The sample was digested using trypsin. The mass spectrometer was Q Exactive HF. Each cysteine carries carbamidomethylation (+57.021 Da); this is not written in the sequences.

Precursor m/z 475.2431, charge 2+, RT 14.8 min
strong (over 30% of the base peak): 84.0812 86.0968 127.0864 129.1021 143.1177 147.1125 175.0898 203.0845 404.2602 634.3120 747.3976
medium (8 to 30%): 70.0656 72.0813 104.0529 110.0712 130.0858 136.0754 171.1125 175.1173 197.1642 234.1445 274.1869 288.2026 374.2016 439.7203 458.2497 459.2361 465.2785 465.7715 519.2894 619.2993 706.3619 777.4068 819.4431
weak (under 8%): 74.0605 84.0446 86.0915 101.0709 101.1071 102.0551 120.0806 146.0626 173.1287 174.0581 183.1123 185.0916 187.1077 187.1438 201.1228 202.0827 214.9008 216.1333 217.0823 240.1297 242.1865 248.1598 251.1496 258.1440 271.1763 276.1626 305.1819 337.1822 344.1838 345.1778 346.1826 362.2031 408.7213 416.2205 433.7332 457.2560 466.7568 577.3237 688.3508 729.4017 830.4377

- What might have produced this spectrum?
  AMLDDTRK
Probability: 98%
Not ruled out: nothing close

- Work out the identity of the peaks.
  147.11 is y1, 404.26 is y3, 519.29 is y4, 634.31 is y5, 747.40 is y6, 374.20 is y6++, 439.72 is y7++, 203.08 is b2, 129.10 is y1-H2O, 130.09 is y1-NH3, 175.09 is a2, 74.06 is immonium T, 84.08 is immonium K-NH3, 86.10 is immonium L/I, 101.11 is immonium K, 104.05 is immonium M

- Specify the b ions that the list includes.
  b2.